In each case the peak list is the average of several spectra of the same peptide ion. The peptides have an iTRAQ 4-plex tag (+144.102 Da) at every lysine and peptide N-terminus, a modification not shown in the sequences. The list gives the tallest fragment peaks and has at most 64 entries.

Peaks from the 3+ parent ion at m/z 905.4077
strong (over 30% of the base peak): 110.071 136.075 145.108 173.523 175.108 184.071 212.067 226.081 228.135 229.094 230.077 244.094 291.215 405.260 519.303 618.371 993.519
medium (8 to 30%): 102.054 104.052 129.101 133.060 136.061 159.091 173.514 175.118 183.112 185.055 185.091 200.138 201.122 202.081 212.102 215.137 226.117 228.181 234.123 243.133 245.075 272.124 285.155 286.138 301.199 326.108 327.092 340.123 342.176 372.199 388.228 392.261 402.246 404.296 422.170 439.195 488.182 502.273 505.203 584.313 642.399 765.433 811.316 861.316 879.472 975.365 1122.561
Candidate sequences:
1) SASY(ph)NNNFENNLENNFVNNK [tentative]
2) SAS(ph)YNNNFENNLENNFVNNK [doubtful]
3) S(ph)ASYNNNFENNLENNFVNNK [doubtful]
Protein: Putative histone-lysine N-methyltransferase 1 (SET1, C6KTD2)
Organism: Plasmodium falciparum
Marked peaks (first sequence):
Y immonium	136.075
y1	291.215
y3	519.303
y4	618.371
y2	405.260
intact tag	145.108
y7	993.519
b3-H2O	372.199
y8	1122.561
y5	765.433
E immonium	102.054
y6	879.472
b7	975.365
internal NNL	342.176
y3-NH3	502.273
y2-NH3	388.228
internal NNFE	505.203
b6	861.316

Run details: Organism(s): Plasmodium falciparum. The spectra were recorded with HCD fragmentation.